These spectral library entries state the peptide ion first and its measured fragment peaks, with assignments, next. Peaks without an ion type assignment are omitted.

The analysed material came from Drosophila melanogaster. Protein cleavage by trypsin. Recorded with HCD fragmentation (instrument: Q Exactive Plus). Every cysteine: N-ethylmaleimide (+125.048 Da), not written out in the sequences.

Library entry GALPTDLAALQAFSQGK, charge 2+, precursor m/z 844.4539
120.081|47 imm(F)
129.103|52 y1-H2O
130.087|18 y1-NH3
147.113|30 y1
171.113|31 int(PT-CO)
199.108|26 int(PT)
204.135|24 y2
242.150|34 b3
314.135|71 int(PTD)
332.192|16 y3
419.225|45 y4
427.218|26 int(LPTD)
498.257|37 int(PTDLA)
555.279|13 b6
566.292|33 y5
569.291|18 int(PTDLAA)
637.332|43 y6
715.372|14 y14-NH3^2
723.884|100 y14^2
748.361|16 y7-NH3
765.390|44 y7
780.429|17 y15^2
810.441|16 b9
878.474|53 y8
949.511|74 y9
1020.549|81 y10
1133.636|26 y11
1248.658|36 y12
1349.707|21 y13
1446.761|62 y14
Certainty: 99%

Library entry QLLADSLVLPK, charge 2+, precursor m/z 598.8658
84.045|11 imm(Q-NH3)
84.081|17 imm(K-NH3)
86.097|100 imm(L/I)
101.071|8 a1
129.102|25 y1-H2O
147.113|12 y1
214.155|21 a2
224.140|10 b2-H2O
226.155|7 y2-H2O
242.150|12 b2
244.166|42 y2
338.207|16 b3-NH3
355.234|6 b3
357.249|10 y3
589.861|34 prec-H2O^2
656.435|7 y6
771.460|14 y7
822.469|9 b8-H2O
842.499|20 y8
935.558|7 b9-H2O
955.582|16 y9
Certainty: 99%